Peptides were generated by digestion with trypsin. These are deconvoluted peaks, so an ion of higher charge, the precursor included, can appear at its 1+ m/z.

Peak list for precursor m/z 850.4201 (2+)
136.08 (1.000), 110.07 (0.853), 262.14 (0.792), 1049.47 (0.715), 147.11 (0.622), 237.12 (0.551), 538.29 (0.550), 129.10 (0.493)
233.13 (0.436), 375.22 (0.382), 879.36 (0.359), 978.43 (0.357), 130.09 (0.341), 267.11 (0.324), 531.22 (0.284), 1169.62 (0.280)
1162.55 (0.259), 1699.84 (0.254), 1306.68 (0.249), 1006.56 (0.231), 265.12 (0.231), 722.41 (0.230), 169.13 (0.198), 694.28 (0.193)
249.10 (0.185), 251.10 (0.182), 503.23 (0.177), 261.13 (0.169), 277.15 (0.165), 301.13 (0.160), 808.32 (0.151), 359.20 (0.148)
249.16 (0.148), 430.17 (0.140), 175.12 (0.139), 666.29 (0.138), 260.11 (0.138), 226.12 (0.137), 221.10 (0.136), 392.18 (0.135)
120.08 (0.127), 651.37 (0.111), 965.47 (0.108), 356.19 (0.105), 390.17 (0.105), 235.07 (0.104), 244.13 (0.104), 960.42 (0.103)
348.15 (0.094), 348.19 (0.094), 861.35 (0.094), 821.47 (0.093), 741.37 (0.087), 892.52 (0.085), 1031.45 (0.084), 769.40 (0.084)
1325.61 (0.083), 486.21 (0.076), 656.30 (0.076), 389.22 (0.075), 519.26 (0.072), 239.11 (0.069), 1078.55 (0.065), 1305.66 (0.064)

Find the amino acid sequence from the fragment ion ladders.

The neutral mass calculated from the precursor m/z 850.4201 and charge 2+ is 1698.826 Da.

Beginning at water plus a proton (19.018), read the y ions from the C-terminus:
y1 147.11: +128.09 = K
y2 262.14: +115.03 = D
y3 375.22: +113.08 = L/I
y4 538.29: +163.07 = Y
y5 651.37: +113.08 = L/I
y6 722.41: +71.04 = A
y7 821.47: +99.06 = V
y8 892.52: +71.05 = A
y9 1006.56: +114.04 = N
y10 1169.62: +163.06 = Y
y11 1306.68: +137.06 = H
What remains between the final y ion and the whole peptide (MH+)? 393.15 = an unresolved gap

b ladder (N-terminus first), start = proton (1.007):
b2 265.12: +264.11 = a gap (could be T + Y, in either order)
b4 531.22: +266.10 = a gap (could be E + H, in either order)
b5 694.28: +163.06 = Y
b6 808.32: +114.04 = N
b7 879.36: +71.04 = A
b8 978.43: +99.07 = V
b9 1049.47: +71.04 = A
b10 1162.55: +113.08 = L/I
b11 1325.61: +163.06 = Y
MH+ - H2O - last b ion: 356.21 = an unresolved gap

Between the cleavages of b 265.12 and y 1306.68, by the precursor mass: 129.04 = E

These singly charged ions give only part of the sequence: [264.11]EHYNAVALYLDK. L stands for leucine or isoleucine, which have the same mass.

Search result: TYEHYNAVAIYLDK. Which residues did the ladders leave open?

264.11: TY, 264.111 by calculation
Calculated mass 1698.825 Da; observed 1698.826 Da.

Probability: 0.99
Marked peaks: 110.07 (Imm-H); 129.10 (y1-H2O+); 130.09 (y1-NH3+); 136.08 (Imm-Y); 147.11 (y1+); 237.12 (a2+); 239.11 (int EH-CO); 244.13 (y2-H2O+); 249.10 (int EH-H2O); 249.16 (int IY-CO); 262.14 (y2+); 265.12 (b2+); 267.11 (int EH); 277.15 (int IY); 301.13 (int HY); 348.19 (int AIY); 356.19 (int NAVA); 375.22 (y3+); 392.18 (int YLD); 430.17 (int YEH); 486.21 (int HYNA); 503.23 (a4+); 531.22 (b4+); 538.29 (y4+); 651.37 (y5+); 666.29 (a5+); 694.28 (b5+); 722.41 (y6+); 808.32 (b6+); 821.47 (y7+); 861.35 (b7-H2O+); 879.36 (b7+); 892.52 (y8+); 960.42 (b8-H2O+); 978.43 (b8+); 1006.56 (y9+); 1031.45 (b9-H2O+); 1049.47 (b9+); 1162.55 (b10+); 1169.62 (y10+); 1306.68 (y11+); 1325.61 (b11+); 1699.84 (precursor+)